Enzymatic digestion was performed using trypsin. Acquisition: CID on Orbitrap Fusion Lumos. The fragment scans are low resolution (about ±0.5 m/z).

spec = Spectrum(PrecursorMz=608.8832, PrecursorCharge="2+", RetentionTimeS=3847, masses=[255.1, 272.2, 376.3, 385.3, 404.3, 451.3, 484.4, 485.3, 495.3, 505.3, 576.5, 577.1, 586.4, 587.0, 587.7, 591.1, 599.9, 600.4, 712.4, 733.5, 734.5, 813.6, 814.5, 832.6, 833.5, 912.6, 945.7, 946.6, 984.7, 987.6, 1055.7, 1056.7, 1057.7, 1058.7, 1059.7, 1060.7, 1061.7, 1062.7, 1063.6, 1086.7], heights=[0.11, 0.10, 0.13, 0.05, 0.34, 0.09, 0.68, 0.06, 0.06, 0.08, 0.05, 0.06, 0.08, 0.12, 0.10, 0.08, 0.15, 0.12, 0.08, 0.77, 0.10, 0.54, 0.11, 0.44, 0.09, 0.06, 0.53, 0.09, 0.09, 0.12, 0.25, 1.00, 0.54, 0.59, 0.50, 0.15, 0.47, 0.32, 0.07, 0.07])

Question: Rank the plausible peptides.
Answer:
1) [TMTpro]-VTVEVIPR (high, 99%)

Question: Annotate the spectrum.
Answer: 255.1 y(2)-17 | 272.2 y(2) | 376.3 a(1) | 385.3 y(3) | 404.3 b(1) | 484.4 y(4) | 485.3 y(4) iso1 | 505.3 b(2) | 576.5 a(3) | 586.4 b(3)-18 | 599.9 prec-18^2 | 712.4 y(6) | 733.5 b(4) | 734.5 b(4) iso1 | 813.6 y(7) | 832.6 b(5) | 833.5 b(5) iso1 | 945.7 b(6) | 946.6 b(6) iso1

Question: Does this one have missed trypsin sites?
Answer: Zero.

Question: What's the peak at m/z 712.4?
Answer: Assignment for m/z 712.4: y(6), i.e. the last 6 residues (VEVIPR), charge 1+.

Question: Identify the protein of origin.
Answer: Prothrombin (F2, P00735, Bos taurus), residues 192 to 199.